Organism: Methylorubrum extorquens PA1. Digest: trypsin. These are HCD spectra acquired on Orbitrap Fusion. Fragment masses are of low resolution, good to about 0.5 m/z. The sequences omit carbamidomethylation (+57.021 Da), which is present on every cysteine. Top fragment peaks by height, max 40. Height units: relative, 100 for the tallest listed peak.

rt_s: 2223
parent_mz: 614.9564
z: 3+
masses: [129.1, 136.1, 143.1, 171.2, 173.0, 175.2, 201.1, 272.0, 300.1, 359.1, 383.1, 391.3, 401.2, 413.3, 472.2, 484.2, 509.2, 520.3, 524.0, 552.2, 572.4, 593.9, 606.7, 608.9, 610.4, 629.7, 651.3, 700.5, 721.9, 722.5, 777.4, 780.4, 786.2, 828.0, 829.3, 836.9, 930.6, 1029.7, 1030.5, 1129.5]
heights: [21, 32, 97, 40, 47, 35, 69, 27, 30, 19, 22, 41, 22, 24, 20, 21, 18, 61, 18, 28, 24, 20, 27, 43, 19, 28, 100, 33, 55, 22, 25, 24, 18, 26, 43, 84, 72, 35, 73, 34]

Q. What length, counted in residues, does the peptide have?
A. 16 residues in total.

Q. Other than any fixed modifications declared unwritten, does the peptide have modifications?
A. The answer is no.

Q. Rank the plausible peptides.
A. GLTEGQKVSYEMETDR (prob. 99%)

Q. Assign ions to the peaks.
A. {"imm. Y": 136.1, "a2": 143.1, "b2": 171.2, "y1": 175.2, "y3": 391.3, "b4": 401.2, "y7(2+)": 472.2, "y4": 520.3, "y10(2+)": 629.7, "y5": 651.3, "y12(2+)": 721.9, "b14(2+) or y13-H2O(2+)": 777.4, "y6": 780.4, "y13(2+)": 786.2, "y14-H2O(2+)": 828.0, "y14(2+)": 836.9, "y8": 1030.5, "y9": 1129.5}

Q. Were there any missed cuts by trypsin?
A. After K7; 1 in total.

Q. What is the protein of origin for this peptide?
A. Cold-shock protein (cspE, A0A1S1P5F5), residues 41 to 56.